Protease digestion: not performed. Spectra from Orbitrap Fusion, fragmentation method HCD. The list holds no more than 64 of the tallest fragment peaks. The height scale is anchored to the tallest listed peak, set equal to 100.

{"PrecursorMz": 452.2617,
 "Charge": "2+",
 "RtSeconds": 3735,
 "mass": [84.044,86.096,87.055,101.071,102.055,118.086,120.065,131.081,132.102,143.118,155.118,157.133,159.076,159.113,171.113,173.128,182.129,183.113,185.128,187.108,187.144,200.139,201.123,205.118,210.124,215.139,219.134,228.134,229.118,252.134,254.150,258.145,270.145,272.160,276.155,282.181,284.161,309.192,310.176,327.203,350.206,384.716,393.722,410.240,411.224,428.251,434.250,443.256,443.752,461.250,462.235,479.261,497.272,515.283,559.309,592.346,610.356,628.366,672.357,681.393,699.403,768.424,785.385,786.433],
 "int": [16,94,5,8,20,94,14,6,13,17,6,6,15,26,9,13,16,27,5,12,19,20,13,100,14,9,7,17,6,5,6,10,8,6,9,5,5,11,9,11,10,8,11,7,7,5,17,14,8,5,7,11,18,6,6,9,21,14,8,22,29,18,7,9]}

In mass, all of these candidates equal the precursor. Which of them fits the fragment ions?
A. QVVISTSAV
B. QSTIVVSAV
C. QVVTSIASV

C - QVVTSIASV.

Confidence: 0.99
Interpreted peaks: 84.044 is imm. Q-NH3, 86.096 is imm. L/I, 101.071 is a1, 118.086 is y1, 131.081 is internal AS-CO, 157.133 is internal IA-CO, 159.076 is internal AS, 173.128 is internal VT-CO, 183.113 is internal VT-H2O, 185.128 is internal IA, 187.108 is y2-H2O, 200.139 is a2, 201.123 is internal VT, 205.118 is y2, 210.124 is b2-H2O, 228.134 is b2, 254.150 is internal SIA-H2O, 258.145 is y3-H2O, 272.160 is internal SIA, 276.155 is y3, 309.192 is b3-H2O, 310.176 is b3-NH3, 327.203 is b3, 410.240 is b4-H2O, 411.224 is b4-NH3, 428.251 is b4, 443.256 is p-H2O 2+, 443.752 is p-NH3 2+, 497.272 is b5-H2O, 515.283 is b5, 559.309 is y6-H2O, 610.356 is b6-H2O, 628.366 is b6, 681.393 is b7-H2O, 699.403 is b7, 768.424 is b8-H2O, 786.433 is b8